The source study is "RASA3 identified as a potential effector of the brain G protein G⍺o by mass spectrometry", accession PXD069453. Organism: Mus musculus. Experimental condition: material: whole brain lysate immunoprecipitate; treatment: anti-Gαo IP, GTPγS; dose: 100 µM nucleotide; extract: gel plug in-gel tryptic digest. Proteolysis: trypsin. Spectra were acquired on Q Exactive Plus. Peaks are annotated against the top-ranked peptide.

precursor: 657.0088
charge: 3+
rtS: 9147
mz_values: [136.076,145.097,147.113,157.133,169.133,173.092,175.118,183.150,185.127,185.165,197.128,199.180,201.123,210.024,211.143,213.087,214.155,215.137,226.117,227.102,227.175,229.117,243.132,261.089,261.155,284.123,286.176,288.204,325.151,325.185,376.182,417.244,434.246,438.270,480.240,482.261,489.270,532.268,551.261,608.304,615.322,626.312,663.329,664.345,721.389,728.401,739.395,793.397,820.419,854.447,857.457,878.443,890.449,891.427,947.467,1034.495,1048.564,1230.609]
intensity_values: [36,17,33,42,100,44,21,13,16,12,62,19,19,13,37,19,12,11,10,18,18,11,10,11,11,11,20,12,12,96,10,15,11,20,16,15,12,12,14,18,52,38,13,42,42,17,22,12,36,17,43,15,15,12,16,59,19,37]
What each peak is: 147.113 = y(1); 213.087 = b(2)-H2O; 284.123 = b(3)-H2O; 325.185 = PVQ internal; 438.270 = PVQL internal; 480.240 = y(4); 482.261 = PELAA internal; 551.261 = y(5); 608.304 = b(6)-H2O; 626.312 = b(6); 664.345 = y(6); 721.389 = b(7)-H2O; 739.395 = b(7); 793.397 = y(7); 890.449 = y(8); 947.467 = y(9); 1034.495 = y(10); 1230.609 = y(12)
Likeliest peptide: ETAPVQLPVSGPELAAMMK
Probability correct: 99%
Elemental formula: C86H145N21O27S2 | Matched intensity: 37% | Cleavages seen: 10 of 18 | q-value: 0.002 | Measured neutral mass: 1968.005 Da